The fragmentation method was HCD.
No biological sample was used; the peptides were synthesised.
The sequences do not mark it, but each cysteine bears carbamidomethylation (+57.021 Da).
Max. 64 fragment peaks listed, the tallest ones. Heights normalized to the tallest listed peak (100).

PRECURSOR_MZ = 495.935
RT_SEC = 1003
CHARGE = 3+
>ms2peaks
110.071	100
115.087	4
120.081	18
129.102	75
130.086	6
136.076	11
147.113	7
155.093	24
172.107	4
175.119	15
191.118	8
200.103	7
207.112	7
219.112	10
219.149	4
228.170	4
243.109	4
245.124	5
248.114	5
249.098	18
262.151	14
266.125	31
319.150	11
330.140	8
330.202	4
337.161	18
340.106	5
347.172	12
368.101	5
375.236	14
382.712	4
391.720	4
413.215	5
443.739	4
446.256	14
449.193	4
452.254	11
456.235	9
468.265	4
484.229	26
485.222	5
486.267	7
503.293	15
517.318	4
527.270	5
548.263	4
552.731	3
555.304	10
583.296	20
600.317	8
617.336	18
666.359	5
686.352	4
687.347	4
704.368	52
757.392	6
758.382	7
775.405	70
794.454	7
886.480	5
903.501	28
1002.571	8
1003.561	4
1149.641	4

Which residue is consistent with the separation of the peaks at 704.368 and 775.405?
Spacing 71.037 -> alanine (A), residue mass 71.037.

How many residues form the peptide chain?
Residues: 13.

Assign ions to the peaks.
{"y1": 175.119, "y2": 262.151, "y3": 375.236, "y4": 503.293, "y5": 617.336, "y6": 704.368, "y7": 775.405, "y8": 903.501, "y8++": 452.254, "y9": 1002.571, "y10": 1149.641, "b2": 266.125, "b3": 337.161, "b4": 484.229, "b5": 583.296, "b7++": 391.720, "y2-NH3": 245.124, "y4-NH3": 486.267, "y6-H2O": 686.352, "y6-NH3": 687.347, "y7-H2O": 757.392, "y7-NH3": 758.382, "y8-NH3": 886.480, "y8-NH3++": 443.739, "y12-NH3++": 666.359, "b2-H2O": 248.114, "b2-NH3": 249.098, "b3-H2O": 319.150, "b7-H2O++": 382.712, "a4": 456.235, "a5": 555.304, "QA-CO internal": 172.107, "AF-CO internal": 191.118, "QA internal": 200.103, "AF internal": 219.112, "VK internal": 228.170, "NQ internal": 243.109, "SNQ internal": 330.140, "QAF internal": 347.172, "imm(H)": 110.071, "imm(F)": 120.081}

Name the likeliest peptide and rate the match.
HQAFVKASNQISR
P(correct): 99%

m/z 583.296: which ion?
At m/z 583.296: b5, corresponding to the first 5 residues (HQAFV), charge 1+.

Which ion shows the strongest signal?
For m/z 110.071, the assignment is imm(H): the immonium ion of histidine.

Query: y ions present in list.
y1, y2, y3, y4, y5, y6, y7, y8, y9 and y10.